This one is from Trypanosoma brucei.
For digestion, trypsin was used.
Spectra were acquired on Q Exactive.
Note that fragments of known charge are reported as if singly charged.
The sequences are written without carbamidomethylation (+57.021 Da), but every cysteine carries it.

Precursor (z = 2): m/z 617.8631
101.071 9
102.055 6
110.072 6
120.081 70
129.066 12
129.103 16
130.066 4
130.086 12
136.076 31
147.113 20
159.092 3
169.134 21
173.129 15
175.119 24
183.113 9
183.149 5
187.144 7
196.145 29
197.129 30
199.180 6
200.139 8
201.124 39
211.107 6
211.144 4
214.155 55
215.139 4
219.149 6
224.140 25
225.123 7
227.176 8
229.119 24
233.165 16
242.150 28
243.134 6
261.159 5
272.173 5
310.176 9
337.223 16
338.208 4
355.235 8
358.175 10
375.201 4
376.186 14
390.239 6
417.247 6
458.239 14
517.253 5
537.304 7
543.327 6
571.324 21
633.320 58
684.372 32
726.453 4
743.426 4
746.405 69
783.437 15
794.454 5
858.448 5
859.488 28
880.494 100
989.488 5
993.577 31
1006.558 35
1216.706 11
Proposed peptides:
1. QILPVFNLYK - 99%
Mods: none
Theoretical neutral mass: 1233.7121 Da
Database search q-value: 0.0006
From protein: Uncharacterized protein (Tb09.211.1470, Q38E08)
Position in protein: 248-257
Protein's organism: Trypanosoma brucei
Precursor neutral mass: 1233.712 Da
Ions assigned:
101.071 9 a1
102.055 6 ?
110.072 6 ?
120.081 70 imm(F)
129.066 12 ?
129.103 16 y1-18
130.066 4 ?
130.086 12 y1-17
136.076 31 imm(Y)
147.113 20 y1
159.092 3 ?
169.134 21 int(PV-28)
173.129 15 ?
175.119 24 ?
183.113 9 ?
183.149 5 int(LP-28)
187.144 7 ?
196.145 29 ?
197.129 30 int(PV)
199.180 6 int(IL-28)
200.139 8 ?
201.124 39 ?
211.107 6 ?
211.144 4 int(LP)
214.155 55 a2
215.139 4 ?
219.149 6 ?
224.140 25 b2-18
225.123 7 b2-17
227.176 8 int(IL)
229.119 24 ?
233.165 16 ?
242.150 28 b2
243.134 6 ?
261.159 5 ?
272.173 5 ?
310.176 9 y2
337.223 16 b3-18
338.208 4 b3-17
355.235 8 b3
358.175 10 ?
375.201 4 int(FNL)
376.186 14 ?
390.239 6 ?
417.247 6 ?
458.239 14 int(PVFN)
517.253 5 ?
537.304 7 y4
543.327 6 ?
571.324 21 int(PVFNL)
633.320 58 ?
684.372 32 y5
726.453 4 ?
743.426 4 ?
746.405 69 ?
783.437 15 y6
794.454 5 b7-18
858.448 5 ?
859.488 28 ?
880.494 100 y7
989.488 5 ?
993.577 31 y8
1006.558 35 ?
1216.706 11 ?